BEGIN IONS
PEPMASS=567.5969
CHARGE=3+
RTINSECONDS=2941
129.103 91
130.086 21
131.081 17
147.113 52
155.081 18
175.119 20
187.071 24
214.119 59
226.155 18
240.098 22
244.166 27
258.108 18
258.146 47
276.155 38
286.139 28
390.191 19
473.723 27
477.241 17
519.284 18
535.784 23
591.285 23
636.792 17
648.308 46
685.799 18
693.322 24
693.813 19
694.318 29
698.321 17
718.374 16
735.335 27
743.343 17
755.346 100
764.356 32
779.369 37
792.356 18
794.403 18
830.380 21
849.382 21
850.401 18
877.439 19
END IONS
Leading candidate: [+42.0106]-AERGGAGGGPGGSGGGSSQR
How sure: 90%
Monoisotopic mass: 1699.7622 Da; Protein: Phosphofurin acidic cluster sorting protein 1 (Pacs1, Q8K212); Organism: Mus musculus; Order not fixed by the main ion series: A1-G8, S17-Q19
Fragment assignments: 175.119 y(1), 473.723 y(11)++, 477.241 y(4), 591.285 y(6), 648.308 y(7), 698.321 b(8), 735.335 y(8), 755.346 b(9), 792.356 y(9), 849.382 y(10)

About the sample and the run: The biological source of the sample is Mus musculus. For digestion, trypsin was used. Note that the data were acquired on Q Exactive Plus with HCD fragmentation.